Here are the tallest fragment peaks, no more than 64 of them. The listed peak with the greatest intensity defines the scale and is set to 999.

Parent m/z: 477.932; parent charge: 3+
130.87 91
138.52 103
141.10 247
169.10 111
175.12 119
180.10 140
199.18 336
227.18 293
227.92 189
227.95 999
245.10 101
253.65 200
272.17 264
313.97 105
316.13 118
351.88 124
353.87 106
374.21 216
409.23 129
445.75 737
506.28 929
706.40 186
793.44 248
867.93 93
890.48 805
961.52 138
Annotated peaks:
| m/z | ion |
|---|---|
| 141.10 | int. PA-CO |
| 169.10 | int. PA |
| 175.12 | y1 |
| 199.18 | a2 |
| 227.18 | b2 |
| 245.10 | int. M(+15.99)P |
| 253.65 | y4 2+ |
| 272.17 | y2 |
| 316.13 | int. M(+15.99)PA |
| 374.21 | b3 |
| 409.23 | y3 |
| 445.75 | y8 2+ |
| 506.28 | y4 |
| 706.40 | y6 |
| 793.44 | y7 |
| 890.48 | y8 |
| 961.52 | y9 |
Best candidate: IIM(+15.99)PAPSSLPHPR (prob. 0.50); else LIM(+15.99)PAPSSLPHPR (prob. 0.50)
Observed mass: 1430.774 Da

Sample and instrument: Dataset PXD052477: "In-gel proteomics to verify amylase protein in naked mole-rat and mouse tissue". Organisms in this study: Mus musculus and Heterocephalus glaber. Recorded for this sample: extract: in-gel tryptic digest. The digest was prepared with trypsin. Run on Orbitrap Exploris 480, fragmented with HCD.